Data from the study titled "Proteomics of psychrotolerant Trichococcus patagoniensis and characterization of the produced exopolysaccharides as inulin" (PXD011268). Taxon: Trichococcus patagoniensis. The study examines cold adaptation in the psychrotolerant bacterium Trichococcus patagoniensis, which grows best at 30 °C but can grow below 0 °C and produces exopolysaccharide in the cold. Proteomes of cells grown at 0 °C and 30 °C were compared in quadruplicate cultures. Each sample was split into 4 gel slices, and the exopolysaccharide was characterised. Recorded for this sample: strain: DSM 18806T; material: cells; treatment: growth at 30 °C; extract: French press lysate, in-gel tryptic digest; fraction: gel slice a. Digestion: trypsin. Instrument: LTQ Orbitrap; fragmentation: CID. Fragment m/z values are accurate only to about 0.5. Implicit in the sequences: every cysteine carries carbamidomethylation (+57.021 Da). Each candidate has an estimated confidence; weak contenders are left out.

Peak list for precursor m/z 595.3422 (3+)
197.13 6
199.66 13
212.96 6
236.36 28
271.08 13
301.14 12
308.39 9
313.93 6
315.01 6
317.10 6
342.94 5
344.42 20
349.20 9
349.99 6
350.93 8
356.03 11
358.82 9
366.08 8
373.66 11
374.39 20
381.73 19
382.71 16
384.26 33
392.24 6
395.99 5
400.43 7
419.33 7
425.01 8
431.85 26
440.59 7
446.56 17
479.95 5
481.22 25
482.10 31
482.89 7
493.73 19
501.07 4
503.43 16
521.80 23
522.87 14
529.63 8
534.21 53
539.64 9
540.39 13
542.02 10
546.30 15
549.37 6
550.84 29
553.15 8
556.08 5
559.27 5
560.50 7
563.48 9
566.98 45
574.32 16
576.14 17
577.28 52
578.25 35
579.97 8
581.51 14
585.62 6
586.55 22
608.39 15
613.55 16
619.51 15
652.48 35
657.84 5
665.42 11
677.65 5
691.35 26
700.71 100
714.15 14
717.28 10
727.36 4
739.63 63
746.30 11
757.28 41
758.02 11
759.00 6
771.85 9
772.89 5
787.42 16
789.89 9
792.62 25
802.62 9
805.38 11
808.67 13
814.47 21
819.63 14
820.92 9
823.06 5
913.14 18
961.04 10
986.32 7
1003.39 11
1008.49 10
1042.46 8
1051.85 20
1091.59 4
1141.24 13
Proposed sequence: GVNLPGIKTNFPGLTQK - confident, 99%
Mods: none
Molecular formula: C81H134N22O23
Bond coverage: 8 of 16
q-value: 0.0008
From protein: Pyruvate kinase (C8U37_10753, A0A2T5ILI6)
Position in protein: 157-173
Measured neutral mass: 1783.005 Da
Peaks accounted for:
546.30	y5
503.43	y9²⁺
566.98	y10²⁺ +K
652.48	y12²⁺ +GI
700.71	y13²⁺ +P
757.28	y14²⁺ +L
814.47	y15²⁺ +N
271.08	b3 +GVN
384.26	b4 +L
481.22	b5 +P
819.63	b16²⁺